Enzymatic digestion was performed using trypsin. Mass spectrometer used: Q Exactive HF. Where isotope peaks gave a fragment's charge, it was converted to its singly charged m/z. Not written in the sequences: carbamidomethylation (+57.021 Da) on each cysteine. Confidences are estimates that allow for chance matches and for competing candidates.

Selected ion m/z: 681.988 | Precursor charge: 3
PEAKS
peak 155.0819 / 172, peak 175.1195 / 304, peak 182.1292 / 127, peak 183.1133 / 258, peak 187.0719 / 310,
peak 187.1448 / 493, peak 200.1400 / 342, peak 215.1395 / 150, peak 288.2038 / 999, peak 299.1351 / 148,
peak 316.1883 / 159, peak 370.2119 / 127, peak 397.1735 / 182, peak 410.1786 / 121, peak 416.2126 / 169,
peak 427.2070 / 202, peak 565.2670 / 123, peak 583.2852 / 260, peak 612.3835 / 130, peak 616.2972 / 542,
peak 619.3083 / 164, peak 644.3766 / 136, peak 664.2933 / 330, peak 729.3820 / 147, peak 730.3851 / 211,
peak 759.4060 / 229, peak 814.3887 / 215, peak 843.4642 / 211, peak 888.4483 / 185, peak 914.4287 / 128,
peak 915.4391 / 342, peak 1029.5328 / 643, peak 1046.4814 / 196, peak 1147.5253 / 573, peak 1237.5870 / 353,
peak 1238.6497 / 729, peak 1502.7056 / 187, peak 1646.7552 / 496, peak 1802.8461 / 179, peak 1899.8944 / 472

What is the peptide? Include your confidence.
- SGPGVSGHGAPDHEDIQDLR (prob. 99%)

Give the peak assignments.
y1 at 175.1195 | y2 at 288.2038 | b4 at 299.1351 | y5 at 644.3766 | y6 at 759.4060 | y7 at 888.4483 | y10 at 1237.5870 | y13 at 1502.7056 | y15 at 1646.7552 | y17 at 1802.8461 | y18 at 1899.8944